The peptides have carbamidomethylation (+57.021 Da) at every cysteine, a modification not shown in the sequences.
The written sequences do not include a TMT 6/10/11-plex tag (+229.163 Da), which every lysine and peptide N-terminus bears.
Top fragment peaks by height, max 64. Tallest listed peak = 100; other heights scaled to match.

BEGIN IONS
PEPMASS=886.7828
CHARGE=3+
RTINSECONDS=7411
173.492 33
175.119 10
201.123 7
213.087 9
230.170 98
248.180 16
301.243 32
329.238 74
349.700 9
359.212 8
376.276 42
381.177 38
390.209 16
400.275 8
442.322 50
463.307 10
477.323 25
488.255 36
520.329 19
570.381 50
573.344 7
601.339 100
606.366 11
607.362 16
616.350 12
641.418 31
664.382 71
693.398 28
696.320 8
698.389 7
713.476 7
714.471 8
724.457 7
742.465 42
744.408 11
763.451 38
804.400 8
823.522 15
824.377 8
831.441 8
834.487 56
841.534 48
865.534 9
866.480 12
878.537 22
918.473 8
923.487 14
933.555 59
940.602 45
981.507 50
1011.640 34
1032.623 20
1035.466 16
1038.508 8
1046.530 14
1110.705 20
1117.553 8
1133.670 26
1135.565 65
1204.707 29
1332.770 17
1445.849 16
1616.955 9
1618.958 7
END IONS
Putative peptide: EEIPPADLSDQVPDTESETK
ID confidence: very strong
Modifications: only the fixed ones | Chemical formula: C108[13C]8H186N24[15N]2O44 | Calculated monoisotopic mass: 2657.3325 Da | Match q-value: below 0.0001 | Observed mass: 2657.327 Da | Stretches of unproven order: P5-A6, L8-V12, T15-E16
Annotation:
230.17,cleaved tag
359.21,b1
376.28,y1
381.18,int(PPAD)
477.32,y2
488.26,b2
573.34,a3
601.34,b3
606.37,y3
693.40,y4
698.39,b4
866.48,b6
923.49,y6
981.51,b7
1038.51,y7
1117.55,y8-H2O
1135.57,y8
Apparently also in the isolation window: VLQATVVAVGSGSK, charge 2, m/z 887.55; its peaks: b2 442.32, y2 463.31, y3 520.33, b3 570.38, y4 607.36, b4 641.42, y5 664.38, b5 742.47, y6 763.45, y7 834.49, b6 841.53, y8 933.56, b7 940.60, b8 1011.64, y9 1032.62, b9 1110.71, y10 1133.67, y11 1204.71, y12 1332.77, y13 1445.85

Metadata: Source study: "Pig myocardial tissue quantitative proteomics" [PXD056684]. The sample originates from Sus scrofa domesticus. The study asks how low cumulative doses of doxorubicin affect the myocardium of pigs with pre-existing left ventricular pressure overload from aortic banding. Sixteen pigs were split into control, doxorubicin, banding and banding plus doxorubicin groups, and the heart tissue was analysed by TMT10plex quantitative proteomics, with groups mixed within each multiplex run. Proteolytic enzyme: trypsin. The mass spectrometer used was Orbitrap Fusion, with HCD as the fragmentation method.